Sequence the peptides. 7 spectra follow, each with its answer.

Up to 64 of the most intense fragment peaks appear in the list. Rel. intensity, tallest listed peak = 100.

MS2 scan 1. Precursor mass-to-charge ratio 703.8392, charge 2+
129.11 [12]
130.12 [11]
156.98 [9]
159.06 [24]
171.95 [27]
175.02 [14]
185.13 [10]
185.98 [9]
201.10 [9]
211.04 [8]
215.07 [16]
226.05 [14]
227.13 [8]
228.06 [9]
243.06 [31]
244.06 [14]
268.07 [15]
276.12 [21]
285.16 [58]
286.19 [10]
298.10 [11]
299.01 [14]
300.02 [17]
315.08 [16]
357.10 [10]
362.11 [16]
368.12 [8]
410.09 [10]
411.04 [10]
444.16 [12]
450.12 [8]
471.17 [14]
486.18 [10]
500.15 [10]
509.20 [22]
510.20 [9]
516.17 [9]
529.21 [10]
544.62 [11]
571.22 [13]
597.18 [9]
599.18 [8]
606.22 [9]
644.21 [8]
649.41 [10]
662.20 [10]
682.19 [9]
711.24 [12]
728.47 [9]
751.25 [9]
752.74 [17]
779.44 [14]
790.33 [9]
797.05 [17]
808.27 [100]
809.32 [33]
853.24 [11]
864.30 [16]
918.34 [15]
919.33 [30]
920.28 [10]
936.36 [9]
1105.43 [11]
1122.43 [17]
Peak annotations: {"imm. W": 159.06, "b2": 171.95, "b3-NH3": 268.07, "b3": 285.16, "y3": 362.11, "b4": 471.17, "y4": 509.20, "y4 M+1": 510.20, "a5": 571.22, "b5": 599.18, "y5-H2O": 606.22, "y6": 711.24, "y7-H2O": 790.33, "y7": 808.27, "y7 M+1": 809.32, "y8-H2O": 918.34, "y8-NH3": 919.33, "y8-NH3 M+1": 920.28, "y8": 936.36, "y9-NH3": 1105.43, "y9": 1122.43}
Likeliest peptide: NGLWQPSDFSQK
Confidence: very strong, 99%
Other contenders: nothing close
Share of listed intensity explained: 48%
Organism: Trichodesmium erythraeum

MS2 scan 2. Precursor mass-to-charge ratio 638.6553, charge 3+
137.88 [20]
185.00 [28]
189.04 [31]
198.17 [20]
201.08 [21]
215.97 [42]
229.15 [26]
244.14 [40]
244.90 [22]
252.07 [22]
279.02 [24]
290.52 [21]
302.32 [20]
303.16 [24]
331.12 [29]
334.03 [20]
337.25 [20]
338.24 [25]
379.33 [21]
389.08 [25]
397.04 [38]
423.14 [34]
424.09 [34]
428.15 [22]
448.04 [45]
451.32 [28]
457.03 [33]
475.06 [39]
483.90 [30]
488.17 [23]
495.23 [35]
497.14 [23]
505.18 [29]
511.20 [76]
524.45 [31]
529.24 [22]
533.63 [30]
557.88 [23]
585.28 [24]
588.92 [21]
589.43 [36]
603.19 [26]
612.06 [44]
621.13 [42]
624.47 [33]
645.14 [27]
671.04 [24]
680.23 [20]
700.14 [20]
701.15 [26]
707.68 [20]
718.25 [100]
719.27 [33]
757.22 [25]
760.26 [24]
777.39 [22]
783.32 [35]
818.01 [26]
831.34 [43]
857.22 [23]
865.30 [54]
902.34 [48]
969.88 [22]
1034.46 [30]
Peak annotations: {"b2": 215.97, "y2": 244.14, "y4": 488.17, "b8-NH3": 701.15, "y6 or b8": 718.25, "y7": 831.34, "b9": 865.30, "y8": 902.34}
Likeliest peptide: NTATAMGAFFAIETIMPK
Confidence: strong, 90%
Other contenders: nothing close
Share of listed intensity explained: 19%
Organism: Trichodesmium erythraeum

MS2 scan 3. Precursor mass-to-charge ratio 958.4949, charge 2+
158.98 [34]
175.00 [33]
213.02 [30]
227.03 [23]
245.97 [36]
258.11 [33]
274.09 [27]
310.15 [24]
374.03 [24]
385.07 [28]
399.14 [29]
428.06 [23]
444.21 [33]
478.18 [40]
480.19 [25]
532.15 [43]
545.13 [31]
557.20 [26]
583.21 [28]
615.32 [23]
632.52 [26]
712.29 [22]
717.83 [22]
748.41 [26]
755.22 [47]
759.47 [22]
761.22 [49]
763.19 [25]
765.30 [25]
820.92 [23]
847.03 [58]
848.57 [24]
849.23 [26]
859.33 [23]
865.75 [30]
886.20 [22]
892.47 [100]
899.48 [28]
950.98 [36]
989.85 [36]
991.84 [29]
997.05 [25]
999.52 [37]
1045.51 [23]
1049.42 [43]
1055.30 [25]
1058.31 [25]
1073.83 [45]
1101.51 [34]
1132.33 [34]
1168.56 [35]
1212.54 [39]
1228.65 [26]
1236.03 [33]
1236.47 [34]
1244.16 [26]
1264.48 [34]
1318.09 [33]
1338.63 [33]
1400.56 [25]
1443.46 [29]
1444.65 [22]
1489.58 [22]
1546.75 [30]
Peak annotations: {"b2": 158.98, "b3": 258.11, "y2": 310.15, "b5": 428.06, "y4": 478.18, "b6": 557.20, "y14-H2O^2": 820.92, "y9": 1049.42, "y10": 1212.54}
Likeliest peptide: SAVLGEFYTDLKNPAYK
Confidence: strong, 90%
Other contenders: nothing close
Share of listed intensity explained: 14%
Organism: Trichodesmium erythraeum

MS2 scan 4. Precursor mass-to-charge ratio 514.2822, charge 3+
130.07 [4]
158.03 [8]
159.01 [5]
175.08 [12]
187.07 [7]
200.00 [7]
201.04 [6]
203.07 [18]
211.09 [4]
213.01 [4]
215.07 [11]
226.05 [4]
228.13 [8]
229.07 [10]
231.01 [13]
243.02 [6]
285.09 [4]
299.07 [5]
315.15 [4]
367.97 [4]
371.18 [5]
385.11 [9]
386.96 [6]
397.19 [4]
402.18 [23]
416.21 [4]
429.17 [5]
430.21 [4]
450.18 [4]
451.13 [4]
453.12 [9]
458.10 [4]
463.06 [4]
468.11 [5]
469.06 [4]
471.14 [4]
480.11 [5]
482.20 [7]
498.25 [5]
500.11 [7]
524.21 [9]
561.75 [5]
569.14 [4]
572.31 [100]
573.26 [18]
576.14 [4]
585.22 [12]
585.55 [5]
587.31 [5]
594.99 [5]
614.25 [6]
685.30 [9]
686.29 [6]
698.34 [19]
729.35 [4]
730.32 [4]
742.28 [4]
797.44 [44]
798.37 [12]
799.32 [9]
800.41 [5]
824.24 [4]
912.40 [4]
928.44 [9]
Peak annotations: {"y1-NH3": 158.03, "y1": 175.08, "a2": 215.07, "b2": 243.02, "y3-NH3": 385.11, "y3": 402.18, "b4-H2O": 453.12, "b4": 471.14, "y4-NH3": 498.25, "b5-H2O": 524.21, "y5": 572.31, "y5 M+1": 573.26, "a6": 585.22, "y6": 685.30, "b7": 742.28, "y8": 928.44}
Likeliest peptide: EIIDAAENLGINLR
Confidence: very strong, 99%
Other contenders: nothing close
Share of listed intensity explained: 43%
Organism: Trichodesmium erythraeum

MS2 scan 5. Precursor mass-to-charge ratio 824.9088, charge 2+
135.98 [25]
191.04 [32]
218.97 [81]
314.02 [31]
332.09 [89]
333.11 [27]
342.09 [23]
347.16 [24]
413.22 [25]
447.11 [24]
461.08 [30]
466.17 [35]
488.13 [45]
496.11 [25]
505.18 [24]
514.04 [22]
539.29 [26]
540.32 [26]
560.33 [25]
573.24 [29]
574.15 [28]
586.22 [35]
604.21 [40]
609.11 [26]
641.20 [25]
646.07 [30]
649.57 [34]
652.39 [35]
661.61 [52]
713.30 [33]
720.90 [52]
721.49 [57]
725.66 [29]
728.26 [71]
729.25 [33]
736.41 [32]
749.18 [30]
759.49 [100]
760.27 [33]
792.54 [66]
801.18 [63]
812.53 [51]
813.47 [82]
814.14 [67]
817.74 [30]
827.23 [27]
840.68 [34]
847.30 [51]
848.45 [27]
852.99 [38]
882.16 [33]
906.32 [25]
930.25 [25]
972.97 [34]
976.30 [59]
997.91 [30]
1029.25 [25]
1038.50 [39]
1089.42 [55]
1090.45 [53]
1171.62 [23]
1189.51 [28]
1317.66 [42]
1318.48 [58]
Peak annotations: {"a2": 191.04, "b2": 218.97, "b3-H2O": 314.02, "b3": 332.09, "b4": 461.08, "y4": 505.18, "b5": 560.33, "y5": 604.21, "y7": 847.30, "y7 M+1": 848.45, "y8": 976.30, "y9": 1089.42, "y11": 1317.66}
Likeliest peptide: M(ox)AIEVIENEVQTEK
Confidence: very strong, 99%
Other contenders: nothing close
Share of listed intensity explained: 23%
Organism: Trichodesmium erythraeum

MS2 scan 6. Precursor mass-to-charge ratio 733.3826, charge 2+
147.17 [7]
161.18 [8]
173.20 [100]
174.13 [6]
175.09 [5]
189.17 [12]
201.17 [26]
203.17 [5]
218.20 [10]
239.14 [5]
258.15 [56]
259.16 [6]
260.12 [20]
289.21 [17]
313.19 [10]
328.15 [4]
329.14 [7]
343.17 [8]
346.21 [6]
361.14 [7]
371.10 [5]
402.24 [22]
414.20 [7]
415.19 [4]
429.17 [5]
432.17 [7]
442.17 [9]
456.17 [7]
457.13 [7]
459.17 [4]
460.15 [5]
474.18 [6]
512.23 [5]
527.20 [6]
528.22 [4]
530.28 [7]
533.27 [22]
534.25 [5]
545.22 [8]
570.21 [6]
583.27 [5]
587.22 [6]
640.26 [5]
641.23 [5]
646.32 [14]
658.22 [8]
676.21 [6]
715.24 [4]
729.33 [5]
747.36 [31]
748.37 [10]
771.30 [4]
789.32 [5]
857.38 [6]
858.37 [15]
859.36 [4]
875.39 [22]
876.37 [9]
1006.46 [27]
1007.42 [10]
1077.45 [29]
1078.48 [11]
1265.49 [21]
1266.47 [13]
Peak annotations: {"y1": 147.17, "a2": 173.20, "b2": 201.17, "y2": 218.20, "b3": 258.15, "y3": 289.21, "a4": 361.14, "b4-H2O": 371.10, "y4": 402.24, "a5": 432.17, "b5-H2O": 442.17, "b5": 460.15, "y5": 533.27, "y5 M+1": 534.25, "y6": 646.32, "y7-H2O": 729.33, "y7": 747.36, "y7 M+1": 748.37, "y8-H2O": 857.38, "y8-NH3": 858.37, "y8-NH3 M+1": 859.36, "y8": 875.39, "y8 M+1": 876.37, "y9": 1006.46, "y9 M+1": 1007.42, "y10": 1077.45, "y10 M+1": 1078.48, "y12": 1265.49, "y12 M+1": 1266.47}
Likeliest peptide: SIGMAMQTLMLAAK
Confidence: very strong, 99%
Other contenders: nothing close
Share of listed intensity explained: 70%
Organism: Trichodesmium erythraeum

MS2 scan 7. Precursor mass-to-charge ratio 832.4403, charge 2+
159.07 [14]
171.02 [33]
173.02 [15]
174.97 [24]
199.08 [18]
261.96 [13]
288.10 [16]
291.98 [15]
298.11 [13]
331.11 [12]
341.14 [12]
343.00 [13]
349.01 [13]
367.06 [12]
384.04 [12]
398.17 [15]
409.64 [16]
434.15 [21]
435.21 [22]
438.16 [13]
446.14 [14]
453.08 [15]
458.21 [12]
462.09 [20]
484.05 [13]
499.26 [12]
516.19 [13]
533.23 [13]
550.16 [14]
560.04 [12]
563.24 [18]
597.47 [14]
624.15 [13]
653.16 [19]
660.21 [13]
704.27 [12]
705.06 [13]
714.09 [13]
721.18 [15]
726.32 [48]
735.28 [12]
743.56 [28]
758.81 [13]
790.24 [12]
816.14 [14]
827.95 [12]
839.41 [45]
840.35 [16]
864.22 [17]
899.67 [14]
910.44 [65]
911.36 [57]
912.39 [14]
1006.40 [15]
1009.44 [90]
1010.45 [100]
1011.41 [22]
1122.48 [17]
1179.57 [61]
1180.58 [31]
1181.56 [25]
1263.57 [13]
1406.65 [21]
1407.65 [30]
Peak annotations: {"y1": 174.97, "y2": 288.10, "y4": 458.21, "b6": 653.16, "y12^2": 705.06, "b12": 1263.57}
Likeliest peptide: AIAM(ox)YSPEIVDGLLR
Confidence: strong, 90%
Other contenders: nothing close
Share of listed intensity explained: 7%
Organism: Trichodesmium erythraeum

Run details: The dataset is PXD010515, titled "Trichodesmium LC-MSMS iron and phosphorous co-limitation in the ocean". The specimen is from Trichodesmium erythraeum IMS101. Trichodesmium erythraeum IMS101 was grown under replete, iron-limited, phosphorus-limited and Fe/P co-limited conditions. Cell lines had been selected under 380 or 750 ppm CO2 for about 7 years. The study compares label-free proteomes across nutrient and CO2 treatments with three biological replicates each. Experimental condition: strain: IMS101. Proteolysis was carried out with trypsin. These spectra were measured on Orbitrap Fusion. Expect fragment mass errors of up to 0.5 m/z.